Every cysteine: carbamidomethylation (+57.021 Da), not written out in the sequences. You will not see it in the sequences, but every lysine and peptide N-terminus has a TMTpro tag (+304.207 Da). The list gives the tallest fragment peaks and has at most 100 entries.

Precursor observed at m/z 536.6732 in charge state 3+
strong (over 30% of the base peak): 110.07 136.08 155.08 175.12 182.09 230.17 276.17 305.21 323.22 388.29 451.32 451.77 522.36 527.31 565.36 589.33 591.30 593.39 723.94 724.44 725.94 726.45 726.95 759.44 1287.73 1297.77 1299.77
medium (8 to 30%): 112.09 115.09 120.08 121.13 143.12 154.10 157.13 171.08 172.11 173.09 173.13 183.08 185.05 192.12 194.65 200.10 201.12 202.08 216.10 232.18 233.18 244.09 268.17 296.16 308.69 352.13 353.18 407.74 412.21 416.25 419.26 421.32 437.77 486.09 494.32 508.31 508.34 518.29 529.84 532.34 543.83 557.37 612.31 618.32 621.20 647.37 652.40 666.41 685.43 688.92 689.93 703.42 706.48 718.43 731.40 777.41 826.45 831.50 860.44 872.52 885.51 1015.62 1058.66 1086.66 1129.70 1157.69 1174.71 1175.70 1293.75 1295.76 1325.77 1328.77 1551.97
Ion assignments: 112.09 -> imm(R-NH3); 305.21 -> tag ion; 407.74 -> b4-NH3++; 416.25 -> b4++; 451.32 -> y1; 451.77 -> b5++; 508.31 -> b6++; 522.36 -> y2; 543.83 -> b7++; 557.37 -> b2-NH3; 593.39 -> y3; 685.43 -> b3-NH3; 706.48 -> y4; 831.50 -> b4; 885.51 -> b5-NH3; 1015.62 -> b6; 1058.66 -> a7; 1086.66 -> b7; 1129.70 -> a8; 1157.69 -> b8
Peptide matches:
#1 RLQEALAAK, 0.95
Mass error: -2.4 ppm | Matched intensity: 21% | Taxon: Homo sapiens | Order not shown by the fragments: R1-E4

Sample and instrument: The sample was prepared from Homo sapiens. Digested with trypsin. Run on Orbitrap Exploris 480, fragmented with HCD.